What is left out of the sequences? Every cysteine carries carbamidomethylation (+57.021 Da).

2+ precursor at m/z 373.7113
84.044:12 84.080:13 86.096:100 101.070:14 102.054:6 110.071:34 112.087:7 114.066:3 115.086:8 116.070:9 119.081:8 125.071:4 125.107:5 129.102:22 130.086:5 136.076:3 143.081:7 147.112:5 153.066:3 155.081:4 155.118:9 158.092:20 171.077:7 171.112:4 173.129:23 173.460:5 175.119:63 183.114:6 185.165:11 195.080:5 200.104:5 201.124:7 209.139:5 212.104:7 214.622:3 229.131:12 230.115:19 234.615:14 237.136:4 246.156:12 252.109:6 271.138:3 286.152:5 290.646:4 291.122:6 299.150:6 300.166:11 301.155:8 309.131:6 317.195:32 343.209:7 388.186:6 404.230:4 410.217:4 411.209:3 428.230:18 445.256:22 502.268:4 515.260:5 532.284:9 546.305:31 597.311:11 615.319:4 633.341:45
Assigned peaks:
immonium Q-NH3: 84.044
immonium L/I: 86.096
immonium Q: 101.070
immonium R-NH3: 112.087
internal AA-CO: 115.086
internal AA: 143.081
y1-NH3: 158.092
a2: 173.129
y1: 175.119
b2-H2O: 183.114
internal QA: 200.104
b2: 201.124
internal TQ-H2O: 212.104
y2-NH3: 229.131
internal TQ: 230.115
y2: 246.156
y3-NH3: 300.166
internal TQA: 301.155
y3: 317.195
internal STQA: 388.186
y4-NH3: 428.230
y4: 445.256
y5: 546.305
y6-H2O: 615.319
y6: 633.341
Candidate: LSTQAAR (firm, 99%)
Modifications: none | Chemical formula: C30H55N11O11 | Calculated monoisotopic mass: 745.4083 Da | Matched intensity: 64% | Bonds covered: 6 of 6 | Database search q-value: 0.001 | Protein: LysM and putative peptidoglycan-binding domain-containing protein 2 (Lysmd2, Q9D7V2) | Protein positions: 189-195 | Precursor neutral mass: 745.408 Da

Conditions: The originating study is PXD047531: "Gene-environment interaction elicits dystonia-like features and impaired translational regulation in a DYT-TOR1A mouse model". The sample was obtained from Mus musculus. Recorded for this sample: material: cerebral cortex; treatment: naive (no nerve injury); fraction: 5. Digestion of the proteins employed trypsin. The peptide ions were fragmented by HCD; the mass spectrometer was Orbitrap Fusion.